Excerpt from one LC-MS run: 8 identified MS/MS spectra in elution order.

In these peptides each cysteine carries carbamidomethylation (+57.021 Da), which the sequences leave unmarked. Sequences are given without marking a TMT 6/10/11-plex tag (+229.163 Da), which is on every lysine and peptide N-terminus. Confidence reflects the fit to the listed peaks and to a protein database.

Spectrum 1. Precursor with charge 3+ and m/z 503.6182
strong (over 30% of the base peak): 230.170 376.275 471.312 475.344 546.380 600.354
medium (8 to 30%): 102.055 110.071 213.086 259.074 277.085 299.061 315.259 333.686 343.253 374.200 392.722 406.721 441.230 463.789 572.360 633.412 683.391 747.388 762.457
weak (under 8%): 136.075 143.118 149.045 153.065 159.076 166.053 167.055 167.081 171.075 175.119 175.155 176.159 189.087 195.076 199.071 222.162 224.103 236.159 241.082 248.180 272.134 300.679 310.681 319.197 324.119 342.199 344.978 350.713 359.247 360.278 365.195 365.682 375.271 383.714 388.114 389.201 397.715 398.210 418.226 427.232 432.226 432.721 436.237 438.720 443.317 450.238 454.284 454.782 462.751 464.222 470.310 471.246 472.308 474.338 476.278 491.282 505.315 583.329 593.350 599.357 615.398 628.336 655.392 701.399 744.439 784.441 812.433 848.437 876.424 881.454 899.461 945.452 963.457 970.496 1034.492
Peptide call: LQEM[Oxidation]ESAVK
Confidence: confident
Next best: none found
Cleavages seen: 8 of 8
Peak identities:
376.275,y1
475.344,y2
546.380,y3
633.412,y4
762.457,y5
343.253,b1
471.312,b2
600.354,b3
747.388,b4
876.424,b5
963.457,b6
1034.492,b7
359.247,y1-NH3
615.398,y4-H2O
744.439,y5-H2O
454.284,b2-NH3
583.329,b3-NH3
683.391,b4-CH4SO
812.433,b5-CH4SO
899.461,b6-CH4SO
945.452,b6-H2O
970.496,b7-CH4SO
315.259,a1
443.317,a2
572.360,a3
848.437,a5
159.076,internal-SA
259.074,internal-EM[Oxidation]-H2O
277.085,internal-EM[Oxidation]
102.055,Imm-E
230.170,intact tag

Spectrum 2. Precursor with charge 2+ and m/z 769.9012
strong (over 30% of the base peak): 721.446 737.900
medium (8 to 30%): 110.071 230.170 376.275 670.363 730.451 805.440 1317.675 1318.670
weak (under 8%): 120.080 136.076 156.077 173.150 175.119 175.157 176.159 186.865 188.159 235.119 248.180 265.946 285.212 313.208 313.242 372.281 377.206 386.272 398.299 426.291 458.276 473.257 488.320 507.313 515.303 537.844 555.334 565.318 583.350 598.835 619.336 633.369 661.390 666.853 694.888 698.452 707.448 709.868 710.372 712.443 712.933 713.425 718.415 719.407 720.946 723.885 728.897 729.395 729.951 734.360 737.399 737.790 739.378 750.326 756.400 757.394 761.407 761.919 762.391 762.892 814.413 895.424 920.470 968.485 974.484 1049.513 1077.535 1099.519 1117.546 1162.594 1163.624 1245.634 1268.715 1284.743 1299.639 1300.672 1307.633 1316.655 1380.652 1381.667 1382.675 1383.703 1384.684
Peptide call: M[Oxidation]IEDSGPGMK
Confidence: fairly confident
Next best: none found
Cleavages seen: 8 of 9
Peak identities:
376.275,y1
507.313,y2
661.390,y4
718.415,y5
805.440,y6
920.470,y7
1049.513,y8
1162.594,y9
377.206,b1
619.336,b3
734.360,b4
426.291,b2-CH4SO
555.334,b3-CH4SO
670.363,b4-CH4SO
757.394,b5-CH4SO
814.413,b6-CH4SO
968.485,b8-CH4SO
737.900,p-CH4SO 2+
230.170,intact tag

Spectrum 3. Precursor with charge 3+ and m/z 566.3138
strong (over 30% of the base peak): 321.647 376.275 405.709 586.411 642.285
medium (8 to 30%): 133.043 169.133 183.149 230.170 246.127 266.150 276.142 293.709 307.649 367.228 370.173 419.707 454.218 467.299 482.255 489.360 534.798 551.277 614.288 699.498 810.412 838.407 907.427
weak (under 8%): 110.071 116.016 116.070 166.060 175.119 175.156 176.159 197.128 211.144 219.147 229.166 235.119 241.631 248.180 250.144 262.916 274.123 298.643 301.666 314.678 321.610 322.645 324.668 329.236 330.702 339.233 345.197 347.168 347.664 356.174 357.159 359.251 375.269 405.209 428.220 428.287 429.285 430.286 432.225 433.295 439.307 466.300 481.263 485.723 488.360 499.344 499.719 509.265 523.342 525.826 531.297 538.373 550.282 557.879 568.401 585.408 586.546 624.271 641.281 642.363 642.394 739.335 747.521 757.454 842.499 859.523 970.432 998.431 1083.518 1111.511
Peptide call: HDCPVCLPLK
Confidence: confident
Next best: none found
Cleavages seen: 9 of 9
Peak identities:
376.275,y1
489.360,y2
586.411,y3
293.709,y3 2+
699.498,y4
859.523,y5
367.228,b1
482.255,b2
241.631,b2 2+
642.285,b3
321.647,b3 2+
739.335,b4
370.173,b4 2+
838.407,b5
419.707,b5 2+
998.431,b6
499.719,b6 2+
1111.511,b7
359.251,y1-NH3
568.401,y3-H2O
842.499,y5-NH3
624.271,b3-H2O
339.233,a1
614.288,a3
810.412,a5
169.133,internal-PV-CO
183.149,internal-LP-CO
197.128,internal-PV
211.144,internal-LP
246.127,internal-CL-CO
274.123,internal-CL
357.159,internal-CPV
110.071,Imm-H
133.043,Imm-C(cam)
230.170,intact tag

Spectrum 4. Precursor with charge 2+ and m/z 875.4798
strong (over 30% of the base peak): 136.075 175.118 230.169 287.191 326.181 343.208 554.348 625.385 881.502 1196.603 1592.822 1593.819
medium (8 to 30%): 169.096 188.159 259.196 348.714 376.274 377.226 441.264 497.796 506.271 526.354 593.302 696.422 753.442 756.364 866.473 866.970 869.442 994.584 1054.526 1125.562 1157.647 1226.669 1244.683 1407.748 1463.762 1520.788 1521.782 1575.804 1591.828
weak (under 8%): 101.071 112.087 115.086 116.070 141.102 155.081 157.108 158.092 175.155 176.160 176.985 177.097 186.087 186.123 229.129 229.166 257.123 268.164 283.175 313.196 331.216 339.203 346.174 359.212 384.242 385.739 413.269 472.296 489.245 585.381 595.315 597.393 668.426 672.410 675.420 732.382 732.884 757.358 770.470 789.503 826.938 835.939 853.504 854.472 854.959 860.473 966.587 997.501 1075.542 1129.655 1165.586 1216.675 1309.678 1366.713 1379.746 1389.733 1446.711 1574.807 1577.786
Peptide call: GPGLAAGQLYSYPAR
Confidence: confident
Next best: none found
Cleavages seen: 13 of 14
Peak identities:
175.118,y1
343.208,y3
506.271,y4
593.302,y5
756.364,y6
869.442,y7
997.501,y8
1054.526,y9
1125.562,y10
1196.603,y11
1309.678,y12
1366.713,y13
1463.762,y14
732.382,y14 2+
287.191,b1
384.242,b2
441.264,b3
554.348,b4
625.385,b5
696.422,b6
753.442,b7
881.502,b8
994.584,b9
1157.647,b10
1244.683,b11
1407.748,b12
157.108,y1-H2O
158.092,y1-NH3
229.129,y2-NH3
326.181,y3-NH3
489.245,y4-NH3
1226.669,b11-H2O
1389.733,b12-H2O
259.196,a1
413.269,a3
526.354,a4
597.393,a5
668.426,a6
853.504,a8
966.587,a9
1129.655,a10
1379.746,a12
866.473,p-H2O 2+
866.970,p-NH3 2+
141.102,internal-PA-CO
155.081,internal-PG
169.096,internal-PA
186.087,internal-GQ
257.123,internal-AGQ
268.164,internal-PGL
339.203,internal-PGLA
101.071,Imm-Q
112.087,Imm-R-NH3
136.075,Imm-Y
230.169,intact tag
732.884,y14 2+ iso1

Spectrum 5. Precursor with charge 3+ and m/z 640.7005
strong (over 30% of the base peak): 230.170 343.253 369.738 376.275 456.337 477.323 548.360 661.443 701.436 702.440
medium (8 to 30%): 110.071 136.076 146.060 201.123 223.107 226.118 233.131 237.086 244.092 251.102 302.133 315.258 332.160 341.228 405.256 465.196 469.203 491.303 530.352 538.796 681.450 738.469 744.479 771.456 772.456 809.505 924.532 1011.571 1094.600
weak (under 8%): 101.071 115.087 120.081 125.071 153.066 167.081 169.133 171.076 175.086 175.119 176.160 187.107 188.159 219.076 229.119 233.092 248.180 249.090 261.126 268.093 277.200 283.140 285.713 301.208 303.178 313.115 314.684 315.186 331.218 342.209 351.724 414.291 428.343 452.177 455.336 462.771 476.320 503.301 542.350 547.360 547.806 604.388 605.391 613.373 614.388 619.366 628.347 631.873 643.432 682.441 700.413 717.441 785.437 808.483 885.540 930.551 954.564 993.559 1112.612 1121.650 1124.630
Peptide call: IIPQGADSTM[Oxidation]LATK
Confidence: confident
Next best: none found
Cleavages seen: 12 of 13
Peak identities:
376.275,y1
477.323,y2
548.360,y3
661.443,y4
808.483,y5
343.253,b1
456.337,b2
681.450,b4
738.469,b5
809.505,b6
924.532,b7
1011.571,b8
1112.612,b9
530.352,y3-H2O
643.432,y4-H2O
744.479,y5-CH4SO
993.559,b8-H2O
1094.600,b9-H2O
315.258,a1
428.343,a2
619.366,p-CH4SO 3+
226.118,internal-PQ
233.131,internal-M[Oxidation]L-CO
244.092,internal-GAD
249.090,internal-TM[Oxidation]
261.126,internal-M[Oxidation]L
283.140,internal-PQG
469.203,internal-PQGAD
101.071,Imm-Q
230.170,intact tag

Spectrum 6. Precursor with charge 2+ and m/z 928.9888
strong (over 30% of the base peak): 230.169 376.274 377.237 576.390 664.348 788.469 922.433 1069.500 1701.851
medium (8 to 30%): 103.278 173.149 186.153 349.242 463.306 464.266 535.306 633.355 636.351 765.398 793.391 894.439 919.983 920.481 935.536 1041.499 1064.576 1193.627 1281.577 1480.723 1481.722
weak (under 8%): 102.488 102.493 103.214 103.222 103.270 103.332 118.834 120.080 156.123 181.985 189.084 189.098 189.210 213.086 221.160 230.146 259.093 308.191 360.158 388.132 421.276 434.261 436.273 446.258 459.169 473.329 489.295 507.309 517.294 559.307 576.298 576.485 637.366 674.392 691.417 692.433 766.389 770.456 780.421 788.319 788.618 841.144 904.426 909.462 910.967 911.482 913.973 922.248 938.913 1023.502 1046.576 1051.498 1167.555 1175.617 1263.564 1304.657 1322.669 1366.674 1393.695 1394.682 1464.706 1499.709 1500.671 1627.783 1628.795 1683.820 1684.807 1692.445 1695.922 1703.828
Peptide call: FSAEEEFPDLSK
Confidence: confident
Next best: none found
Cleavages seen: 11 of 11
Peak identities:
376.274,y1
463.306,y2
576.390,y3
691.417,y4
788.469,y5
935.536,y6
1064.576,y7
1193.627,y8
1322.669,y9
1393.695,y10
1480.723,y11
377.237,b1
464.266,b2
535.306,b3
664.348,b4
793.391,b5
922.433,b6
1069.500,b7
1281.577,b9
674.392,y4-NH3
770.456,y5-H2O
1046.576,y7-H2O
1175.617,y8-H2O
1304.657,y9-H2O
446.258,b2-H2O
517.294,b3-H2O
904.426,b6-H2O
1051.498,b7-H2O
1263.564,b9-H2O
349.242,a1
436.273,a2
507.309,a3
636.351,a4
765.398,a5
894.439,a6
1041.499,a7
919.983,p-H2O 2+
213.086,internal-PD
259.093,internal-EE
388.132,internal-EEE
459.169,internal-AEEE
120.080,Imm-F
230.169,intact tag
920.481,p-H2O 2+ iso1
1481.722,y11 iso1

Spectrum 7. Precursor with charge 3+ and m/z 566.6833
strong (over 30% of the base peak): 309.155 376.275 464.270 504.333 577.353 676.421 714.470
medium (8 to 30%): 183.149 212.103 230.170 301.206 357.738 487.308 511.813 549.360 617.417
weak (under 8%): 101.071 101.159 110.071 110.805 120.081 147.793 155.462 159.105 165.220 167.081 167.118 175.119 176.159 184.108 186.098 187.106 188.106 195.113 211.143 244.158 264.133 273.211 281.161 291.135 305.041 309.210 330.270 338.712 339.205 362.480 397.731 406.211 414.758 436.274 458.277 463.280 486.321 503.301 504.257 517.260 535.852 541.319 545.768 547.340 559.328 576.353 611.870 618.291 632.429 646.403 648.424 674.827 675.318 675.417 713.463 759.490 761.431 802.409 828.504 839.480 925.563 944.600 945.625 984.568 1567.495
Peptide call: AYIVPPNPLQK
Confidence: confident
Next best: none found
Cleavages seen: 10 of 10
Peak identities:
376.275,y1
504.333,y2
617.417,y3
309.210,y3 2+
714.470,y4
357.738,y4 2+
828.504,y5
414.758,y5 2+
925.563,y6
511.813,y7 2+
301.206,b1
464.270,b2
577.353,b3
676.421,b4
984.568,b7
486.321,y2-H2O
487.308,y2-NH3
244.158,y2-NH3 2+
503.301,y7-NH3 2+
273.211,a1
436.274,a2
549.360,a3
648.424,a4
167.118,internal-PP-CO
183.149,internal-PL-CO
184.108,internal-PN-CO
195.113,internal-PP
211.143,internal-PL
212.103,internal-PN
309.155,internal-PPN
101.071,Imm-Q
230.170,intact tag

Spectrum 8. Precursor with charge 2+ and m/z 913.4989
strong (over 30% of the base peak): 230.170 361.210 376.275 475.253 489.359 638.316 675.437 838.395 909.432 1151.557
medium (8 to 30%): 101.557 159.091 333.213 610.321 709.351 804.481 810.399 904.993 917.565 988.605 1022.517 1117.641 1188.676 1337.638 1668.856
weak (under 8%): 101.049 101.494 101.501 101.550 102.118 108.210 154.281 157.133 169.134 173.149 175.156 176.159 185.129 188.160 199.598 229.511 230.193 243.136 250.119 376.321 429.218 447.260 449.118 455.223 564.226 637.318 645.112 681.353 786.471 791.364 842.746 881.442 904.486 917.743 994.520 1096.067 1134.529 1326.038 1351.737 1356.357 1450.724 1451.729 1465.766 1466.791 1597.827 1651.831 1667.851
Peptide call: MNYAEAIEWLK
Confidence: confident
Next best: none found
Cleavages seen: 10 of 10
Peak identities:
376.275,y1
489.359,y2
675.437,y3
804.481,y4
917.565,y5
988.605,y6
1117.641,y7
1188.676,y8
1351.737,y9
361.210,b1
475.253,b2
638.316,b3
709.351,b4
838.395,b5
909.432,b6
1022.517,b7
1151.557,b8
1337.638,b9
1450.724,b10
786.471,y4-H2O
1134.529,b8-NH3
333.213,a1
447.260,a2
610.321,a3
810.399,a5
881.442,a6
994.520,a7
904.486,p-H2O 2+
904.993,p-NH3 2+
157.133,internal-AI-CO
185.129,internal-AI
243.136,internal-IE
159.091,Imm-W
230.170,intact tag
1451.729,b10 iso1

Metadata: Biological source: Gallus gallus. The study examines how reticuloendotheliosis virus infection changes the proteome of the chicken bursa of Fabricius over time. Uninfected control chickens were compared with chickens 7, 14, 21 and 28 days after intraperitoneal infection, three chickens per group, using TMT labelling with all groups pooled in each multiplexed set. Experimental condition: strain: specific-pathogen-free chicken; material: bursa of Fabricius; fraction: 5. The protease here was trypsin. How were the spectra acquired? On Q Exactive Plus, using HCD.